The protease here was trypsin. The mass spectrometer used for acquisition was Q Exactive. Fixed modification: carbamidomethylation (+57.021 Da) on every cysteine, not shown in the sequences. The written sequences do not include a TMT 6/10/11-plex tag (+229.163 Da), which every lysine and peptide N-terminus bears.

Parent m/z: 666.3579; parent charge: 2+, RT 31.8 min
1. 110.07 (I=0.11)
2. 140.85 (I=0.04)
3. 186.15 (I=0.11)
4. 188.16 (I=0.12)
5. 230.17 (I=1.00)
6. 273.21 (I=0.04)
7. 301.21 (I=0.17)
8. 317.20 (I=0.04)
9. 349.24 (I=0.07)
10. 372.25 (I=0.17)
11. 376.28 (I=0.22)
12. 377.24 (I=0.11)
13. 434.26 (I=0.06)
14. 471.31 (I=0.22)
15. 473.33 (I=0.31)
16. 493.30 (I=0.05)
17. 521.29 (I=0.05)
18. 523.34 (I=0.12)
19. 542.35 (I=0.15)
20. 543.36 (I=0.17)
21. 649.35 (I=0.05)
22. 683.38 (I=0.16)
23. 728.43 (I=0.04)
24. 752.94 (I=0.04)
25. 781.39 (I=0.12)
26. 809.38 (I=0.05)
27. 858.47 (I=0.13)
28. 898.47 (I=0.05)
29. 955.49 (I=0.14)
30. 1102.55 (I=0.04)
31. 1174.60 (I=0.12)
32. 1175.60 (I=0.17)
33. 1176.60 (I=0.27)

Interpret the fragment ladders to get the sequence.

Precursor m/z 666.3579, charge 2+, neutral mass 1330.701 Da.

Beginning at water plus a proton (19.018), read the y ions from the C-terminus:
y1 376.28: +357.26 = K(+229.16)
y2 523.34: +147.06 = F
y3 683.38: +160.04 = C(+57.02)
y5 898.47: +215.09 = possibly N + T, or Q + S
y6 955.49: +57.02 = G
Delta (MH+ - last y): 376.22 = F with the terminal +229.16

For the b series, read from the N-terminus and start from a proton (1.007):
b1 377.24: +376.23 = F with the terminal +229.16
b2 434.26: +57.02 = G
b3 521.29: +87.03 = S
b4 649.35: +128.06 = Q
b5 809.38: +160.03 = C(+57.02)
Subtracting water and the last b ion from MH+: 504.32 = possibly F + K(+229.16)

Assigned peptide FGSQCFK, theoretical mass 1330.711 Da.

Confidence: very high
Ion assignments:
230.17,cleaved tag
349.24,a1+
376.28,y1+
377.24,b1+
434.26,b2+
493.30,a3+
521.29,b3+
523.34,y2+
649.35,b4+
683.38,y3+
781.39,a5+
809.38,b5+
898.47,y5+
955.49,y6+